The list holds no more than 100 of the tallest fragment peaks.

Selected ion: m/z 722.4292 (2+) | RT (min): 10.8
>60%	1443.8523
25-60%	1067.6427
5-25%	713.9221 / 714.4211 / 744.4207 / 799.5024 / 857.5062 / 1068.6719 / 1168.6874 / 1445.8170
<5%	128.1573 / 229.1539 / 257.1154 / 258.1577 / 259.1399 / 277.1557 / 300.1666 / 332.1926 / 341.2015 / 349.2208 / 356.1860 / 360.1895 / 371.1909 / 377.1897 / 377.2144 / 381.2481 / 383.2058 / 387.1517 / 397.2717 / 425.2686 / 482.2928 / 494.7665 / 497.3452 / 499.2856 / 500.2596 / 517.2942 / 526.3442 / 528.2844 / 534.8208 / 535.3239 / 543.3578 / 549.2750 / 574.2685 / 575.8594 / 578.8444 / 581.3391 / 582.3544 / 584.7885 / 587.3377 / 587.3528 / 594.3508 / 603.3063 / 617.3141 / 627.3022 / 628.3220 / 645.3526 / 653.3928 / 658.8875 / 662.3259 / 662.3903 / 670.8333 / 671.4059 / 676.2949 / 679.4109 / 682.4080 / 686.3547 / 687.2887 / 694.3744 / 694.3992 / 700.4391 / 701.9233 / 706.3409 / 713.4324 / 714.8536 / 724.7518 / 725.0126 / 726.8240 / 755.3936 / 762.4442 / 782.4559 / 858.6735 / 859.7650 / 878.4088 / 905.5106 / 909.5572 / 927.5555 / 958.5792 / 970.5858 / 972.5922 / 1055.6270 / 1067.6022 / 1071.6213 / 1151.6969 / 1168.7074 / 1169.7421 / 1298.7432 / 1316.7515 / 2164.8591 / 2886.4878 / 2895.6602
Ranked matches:
#1 KFTPILVQQLEK, 99%
Molecular formula: C68H114N16O18 | From protein: Thioredoxin reductase 3 (Txnrd3, Q99MD6) | Organism: Mus musculus | Observed mass: 1442.844 Da | Stretches of unproven order: K1-F2, E11-K12
Fragment ions:
258.1577 b2-H2O
259.1399 b2-NH3
349.2208 a3
360.1895 b3-NH3
371.1909 internal QLE
377.2144 b3
499.2856 y4-H2O
517.2942 y4
587.3528 b5
628.3220 y5-NH3
645.3526 y5
679.4109 internal PILVQQ
700.4391 b6
713.4324 precursor-H2O++
713.9221 precursor-NH3++
714.4211 precursor-NH3++ isotope
744.4207 y6
799.5024 b7
857.5062 y7
909.5572 b8-H2O
927.5555 b8
970.5858 y8
1055.6270 b9
1067.6427 y9
1168.6874 y10
1168.7074 b10
1298.7432 y11-NH3
1443.8523 precursor

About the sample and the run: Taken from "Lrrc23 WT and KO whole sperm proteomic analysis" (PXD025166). The sample under study is from Mus musculus. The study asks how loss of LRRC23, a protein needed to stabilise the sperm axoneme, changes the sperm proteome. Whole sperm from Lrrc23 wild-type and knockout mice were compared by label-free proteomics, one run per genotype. Recorded for this sample: material: sperm; genotype: wild type; extract: urea lysate, trypsin digest. Digestion protease: trypsin. Instrument = timsTOF Pro.